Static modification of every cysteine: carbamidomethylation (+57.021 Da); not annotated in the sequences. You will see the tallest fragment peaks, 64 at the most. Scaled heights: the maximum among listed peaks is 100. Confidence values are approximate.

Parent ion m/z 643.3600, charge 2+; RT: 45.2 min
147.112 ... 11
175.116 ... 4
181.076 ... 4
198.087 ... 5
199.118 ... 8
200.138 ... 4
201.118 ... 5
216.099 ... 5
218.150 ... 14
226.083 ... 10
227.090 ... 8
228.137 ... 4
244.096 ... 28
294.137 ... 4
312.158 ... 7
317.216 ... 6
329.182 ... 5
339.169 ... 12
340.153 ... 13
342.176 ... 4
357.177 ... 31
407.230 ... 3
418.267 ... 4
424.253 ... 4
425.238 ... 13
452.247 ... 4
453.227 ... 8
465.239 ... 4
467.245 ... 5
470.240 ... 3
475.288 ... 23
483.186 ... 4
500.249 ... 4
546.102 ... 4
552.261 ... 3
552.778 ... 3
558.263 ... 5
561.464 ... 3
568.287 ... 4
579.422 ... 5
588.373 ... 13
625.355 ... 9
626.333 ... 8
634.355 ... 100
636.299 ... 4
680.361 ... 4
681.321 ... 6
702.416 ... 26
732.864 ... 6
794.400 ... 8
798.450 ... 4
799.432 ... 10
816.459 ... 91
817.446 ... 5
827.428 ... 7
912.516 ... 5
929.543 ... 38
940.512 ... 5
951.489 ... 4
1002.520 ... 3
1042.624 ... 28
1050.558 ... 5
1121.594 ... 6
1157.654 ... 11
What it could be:
* QDLINNLGTVAK - near certain
Theoretical neutral mass: 1284.7038 Da
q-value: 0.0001
Protein's organism: Toxoplasma gondii
Measured neutral mass: 1284.705 Da
Residues the ladder does not order: none
Assignments: y1 = 147.112, y2-18 = 200.138, a2 = 216.099, y2 = 218.150, b2-18 = 226.083, b2 = 244.096, y3 = 317.216, a3 = 329.182, b3-18 = 339.169, b3-17 = 340.153, INN internal = 342.176, b3 = 357.177, y4 = 418.267, b4-18 = 452.247, y5 = 475.288, y6 = 588.373, precursor-18^2+ = 634.355, b6-17 = 681.321, y7 = 702.416, b7-17 = 794.400, y8-18 = 798.450, y8-17 = 799.432, y8 = 816.459, y9-17 = 912.516, y9 = 929.543, b9-18 = 951.489, y10 = 1042.624, b10-18 = 1050.558, b11-18 = 1121.594, y11 = 1157.654

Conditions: Organism: Toxoplasma gondii ME49. Proximity-labelling proteomics in Toxoplasma gondii to map protein neighbourhoods of the inner conoid. CF5-TurboID samples were compared with cytosolic TurboID controls, and N- and C-terminal ICAT TurboID fusions were compared with matching controls, with two to three biological replicates each. Sample details: extract: streptavidin enrichment of biotinylated proteins, in-gel tryptic digest. The digesting enzyme was trypsin.